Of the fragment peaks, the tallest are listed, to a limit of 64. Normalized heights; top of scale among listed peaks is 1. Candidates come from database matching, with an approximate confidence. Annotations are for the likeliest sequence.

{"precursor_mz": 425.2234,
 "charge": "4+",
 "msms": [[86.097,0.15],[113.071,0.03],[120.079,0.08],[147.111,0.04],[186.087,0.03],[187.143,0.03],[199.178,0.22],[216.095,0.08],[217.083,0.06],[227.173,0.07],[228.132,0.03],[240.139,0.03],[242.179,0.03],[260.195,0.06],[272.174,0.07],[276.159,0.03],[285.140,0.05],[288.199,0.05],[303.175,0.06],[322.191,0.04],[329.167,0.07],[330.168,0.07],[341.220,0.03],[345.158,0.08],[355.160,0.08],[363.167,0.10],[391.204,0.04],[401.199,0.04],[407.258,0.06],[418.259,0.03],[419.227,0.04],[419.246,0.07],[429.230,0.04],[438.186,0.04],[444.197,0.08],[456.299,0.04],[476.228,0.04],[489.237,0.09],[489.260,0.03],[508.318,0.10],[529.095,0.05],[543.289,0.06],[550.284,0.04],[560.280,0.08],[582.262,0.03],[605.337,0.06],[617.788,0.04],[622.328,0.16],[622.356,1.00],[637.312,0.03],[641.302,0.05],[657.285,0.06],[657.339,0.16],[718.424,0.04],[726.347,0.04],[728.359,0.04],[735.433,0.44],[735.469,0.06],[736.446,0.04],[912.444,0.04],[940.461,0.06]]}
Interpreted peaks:
- 86.10: immonium L/I
- 217.08: b2
- 303.18: y2
- 329.17: y6(2+)
- 330.17: b3
- 429.23: b4
- 489.24: y4
- 560.28: y5
- 657.34: y6
- 728.36: b7
Candidate sequences:
1) SELVANNVTLPAGEQR: 99%
Modified residues: none
Chemical formula: C71H120N22O26
Precursor mass error: -5.8 ppm
Explained intensity: 16%
Organism: Homo sapiens
Precursor neutral mass: 1696.864 Da
Order not shown by the fragments: S1-E2, A5-N7, V8-L10, G13-E14, Q15-R16

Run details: The sample was taken from Homo sapiens. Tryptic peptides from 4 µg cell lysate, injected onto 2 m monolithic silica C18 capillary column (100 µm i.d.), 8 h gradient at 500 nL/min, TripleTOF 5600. Conditions of this sample: material: induced pluripotent stem cells; strain: 32R1-P32. Protease used: trypsin. Run on TripleTOF 5600.